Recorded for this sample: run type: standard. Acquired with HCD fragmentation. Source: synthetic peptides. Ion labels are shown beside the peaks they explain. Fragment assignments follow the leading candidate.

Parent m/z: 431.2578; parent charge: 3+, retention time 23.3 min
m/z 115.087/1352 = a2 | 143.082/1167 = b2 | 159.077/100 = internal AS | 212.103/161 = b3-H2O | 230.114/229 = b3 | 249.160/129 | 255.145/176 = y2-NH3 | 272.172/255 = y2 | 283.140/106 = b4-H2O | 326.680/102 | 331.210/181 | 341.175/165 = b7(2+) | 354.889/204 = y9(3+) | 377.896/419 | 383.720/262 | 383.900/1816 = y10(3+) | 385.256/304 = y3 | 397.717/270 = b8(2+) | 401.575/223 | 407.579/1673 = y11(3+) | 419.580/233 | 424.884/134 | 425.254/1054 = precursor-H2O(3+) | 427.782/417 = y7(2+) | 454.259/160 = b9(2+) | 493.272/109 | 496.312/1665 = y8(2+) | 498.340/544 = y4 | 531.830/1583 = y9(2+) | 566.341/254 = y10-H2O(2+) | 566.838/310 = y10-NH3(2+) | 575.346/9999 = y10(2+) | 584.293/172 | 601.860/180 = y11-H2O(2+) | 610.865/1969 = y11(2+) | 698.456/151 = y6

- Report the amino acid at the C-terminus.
  Arginine (R).

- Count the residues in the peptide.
  Number of residues: 12.

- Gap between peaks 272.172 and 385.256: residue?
  The step is 113.084; leucine or isoleucine (L/I) has residue mass 113.084 and matches it.

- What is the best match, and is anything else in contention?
    AASAHRSLLLPR	99%